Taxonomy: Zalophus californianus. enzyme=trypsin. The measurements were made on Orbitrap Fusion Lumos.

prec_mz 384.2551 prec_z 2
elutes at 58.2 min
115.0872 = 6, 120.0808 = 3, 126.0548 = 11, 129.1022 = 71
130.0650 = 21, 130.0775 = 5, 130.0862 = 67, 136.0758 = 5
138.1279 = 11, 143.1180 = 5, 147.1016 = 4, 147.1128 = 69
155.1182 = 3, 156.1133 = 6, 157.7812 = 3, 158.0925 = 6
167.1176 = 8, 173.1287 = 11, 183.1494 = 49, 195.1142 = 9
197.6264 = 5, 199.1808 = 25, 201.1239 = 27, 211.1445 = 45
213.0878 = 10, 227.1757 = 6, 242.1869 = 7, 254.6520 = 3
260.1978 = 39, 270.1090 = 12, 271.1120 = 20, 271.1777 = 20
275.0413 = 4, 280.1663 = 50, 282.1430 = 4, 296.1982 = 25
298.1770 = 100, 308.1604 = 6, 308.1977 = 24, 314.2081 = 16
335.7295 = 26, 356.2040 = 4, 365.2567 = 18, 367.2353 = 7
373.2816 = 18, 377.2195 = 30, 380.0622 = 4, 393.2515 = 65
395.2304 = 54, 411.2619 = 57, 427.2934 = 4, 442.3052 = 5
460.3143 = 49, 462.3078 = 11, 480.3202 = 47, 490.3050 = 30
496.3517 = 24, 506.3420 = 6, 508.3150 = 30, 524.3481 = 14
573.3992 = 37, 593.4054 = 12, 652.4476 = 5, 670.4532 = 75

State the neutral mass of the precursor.
766.496 Da = 2 × (m/z − 1.00728).

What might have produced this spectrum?
PPLSLLK (99%)

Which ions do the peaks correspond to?
mz,ion
129.1022,y1-H2O
130.0862,y1-NH3
147.1128,y1
167.1176,a2
195.1142,b2
242.1869,y2-H2O
260.1978,y2
280.1663,internal PLS-H2O
296.1982,internal LSL-H2O
298.1770,internal PLS
308.1977,b3
314.2081,internal LSL
335.7295,y6²⁺
367.2353,a4
373.2816,y3
377.2195,b4-H2O
395.2304,b4
411.2619,internal PLSL
427.2934,internal LSLL
442.3052,y4-H2O
460.3143,y4
480.3202,a5
490.3050,b5-H2O
508.3150,b5
524.3481,internal PLSLL
573.3992,y5
652.4476,y6-H2O
670.4532,y6

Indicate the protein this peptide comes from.
Alpha-2-antiplasmin isoform X1 (SERPINF2, A0A6J2B382), residues 142 to 148; number of other genes with the same peptide: 1.

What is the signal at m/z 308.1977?
Peak at m/z 308.1977, assigned b3: the first 3 residues (PPL), charge 1+.